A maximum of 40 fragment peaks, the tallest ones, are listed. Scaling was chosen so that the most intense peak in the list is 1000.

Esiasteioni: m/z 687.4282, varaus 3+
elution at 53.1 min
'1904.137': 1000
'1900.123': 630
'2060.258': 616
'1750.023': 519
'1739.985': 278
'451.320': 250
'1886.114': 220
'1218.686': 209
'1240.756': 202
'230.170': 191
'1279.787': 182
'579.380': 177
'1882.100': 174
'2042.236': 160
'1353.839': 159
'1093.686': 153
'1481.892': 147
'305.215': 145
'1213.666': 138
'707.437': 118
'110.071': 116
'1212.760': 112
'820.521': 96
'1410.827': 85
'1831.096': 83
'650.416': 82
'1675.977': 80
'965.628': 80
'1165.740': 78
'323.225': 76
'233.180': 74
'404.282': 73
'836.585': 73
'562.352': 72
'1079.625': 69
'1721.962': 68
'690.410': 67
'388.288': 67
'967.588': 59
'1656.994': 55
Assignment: (+304.21)-VK(+304.21)EQFLQQK(+304.21) (confident)
Mods: a TMTpro tag on the N-terminus, a TMTpro tag on K2 and a TMTpro tag on K9
Elemental formula: C76[13C]21H161N17[15N]6O24
Theoretical neutral mass: 2059.2611 Da
Mass error: +0.8 ppm
Share of listed intensity explained: 37%
Cleavages seen: 8 of 8
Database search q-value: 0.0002
Organism: Rattus norvegicus
Marked peaks:
'1904.137': 1000 "?"
'1900.123': 630 "?"
'2060.258': 616 "precursor"
'1750.023': 519 "?"
'1739.985': 278 "?"
'451.320': 250 "y1"
'1886.114': 220 "?"
'1218.686': 209 "?"
'1240.756': 202 "b5"
'230.170': 191 "?"
'1279.787': 182 "?"
'579.380': 177 "y2"
'1882.100': 174 "?"
'2042.236': 160 "?"
'1353.839': 159 "b6"
'1093.686': 153 "b4"
'1481.892': 147 "b7"
'305.215': 145 "intact tag"
'1213.666': 138 "?"
'707.437': 118 "y3"
'110.071': 116 "?"
'1212.760': 112 "a5"
'820.521': 96 "y4"
'1410.827': 85 "?"
'1831.096': 83 "?"
'650.416': 82 "?"
'1675.977': 80 "?"
'965.628': 80 "b3"
'1165.740': 78 "?"
'323.225': 76 "?"
'233.180': 74 "?"
'404.282': 73 "b1"
'836.585': 73 "b2"
'562.352': 72 "y2-NH3"
'1079.625': 69 "?"
'1721.962': 68 "?"
'690.410': 67 "y3-NH3"
'388.288': 67 "?"
'967.588': 59 "y5"
'1656.994': 55 "y8"

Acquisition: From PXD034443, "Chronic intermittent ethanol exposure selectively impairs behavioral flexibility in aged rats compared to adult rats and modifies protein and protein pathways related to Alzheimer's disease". Organism of origin: Rattus norvegicus. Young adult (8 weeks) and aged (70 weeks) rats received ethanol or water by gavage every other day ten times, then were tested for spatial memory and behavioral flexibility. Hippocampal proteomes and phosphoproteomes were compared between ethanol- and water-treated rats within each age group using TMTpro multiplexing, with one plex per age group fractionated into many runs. Sample conditions: material: hippocampus; time: young adult (8 weeks old at start); tmt mix: ethanol gavage and water gavage rats; fraction: 16. The digesting enzyme was trypsin. Spectrometer: Q Exactive HF.